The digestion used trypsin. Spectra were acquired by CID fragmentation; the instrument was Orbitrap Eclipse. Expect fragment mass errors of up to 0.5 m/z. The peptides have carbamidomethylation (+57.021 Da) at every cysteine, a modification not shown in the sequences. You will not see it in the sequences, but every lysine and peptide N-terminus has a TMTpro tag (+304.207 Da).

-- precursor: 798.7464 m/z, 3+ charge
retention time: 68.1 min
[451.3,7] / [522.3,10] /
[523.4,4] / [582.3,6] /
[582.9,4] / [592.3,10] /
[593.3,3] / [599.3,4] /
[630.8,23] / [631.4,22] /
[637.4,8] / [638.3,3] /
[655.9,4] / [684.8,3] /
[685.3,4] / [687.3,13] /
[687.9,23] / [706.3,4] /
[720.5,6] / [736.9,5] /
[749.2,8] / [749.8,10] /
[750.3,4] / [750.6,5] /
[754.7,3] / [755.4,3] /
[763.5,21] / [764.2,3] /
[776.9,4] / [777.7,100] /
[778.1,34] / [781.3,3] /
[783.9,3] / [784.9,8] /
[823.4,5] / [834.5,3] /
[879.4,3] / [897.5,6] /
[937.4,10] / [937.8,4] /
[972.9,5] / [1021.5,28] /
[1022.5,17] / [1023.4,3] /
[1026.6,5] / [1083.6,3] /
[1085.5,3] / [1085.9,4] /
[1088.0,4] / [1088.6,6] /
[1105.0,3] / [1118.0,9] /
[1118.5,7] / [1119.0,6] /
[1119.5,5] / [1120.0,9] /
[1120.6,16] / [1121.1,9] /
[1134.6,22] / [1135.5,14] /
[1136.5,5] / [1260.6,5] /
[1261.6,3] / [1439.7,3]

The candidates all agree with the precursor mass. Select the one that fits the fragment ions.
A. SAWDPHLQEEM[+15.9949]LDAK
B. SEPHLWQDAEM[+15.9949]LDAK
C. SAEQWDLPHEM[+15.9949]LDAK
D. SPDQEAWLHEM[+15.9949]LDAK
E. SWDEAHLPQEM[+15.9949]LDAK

C, which is SAEQWDLPHEM[+15.9949]LDAK. Matched fragment ions of the b and y series: 13 for A, 15 for B, 20 for C, 14 for D and 12 for E.

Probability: 99%
Annotation:
y1 451.3
y2 522.3
y2 13C 523.4
y7++ 582.3
b3 592.3
b3 13C 593.3
y8++ 630.8
y3 637.4
y3 13C 638.3
b9++ 684.8
y9++ 687.3
b4 720.5
b10++ 749.8
y5 897.5
b13++ 937.4
b6 1021.5
b6 13C 1022.5
y6 1026.6
b7 1134.6
b7 13C 1135.5
y8 1260.6
y8 13C 1261.6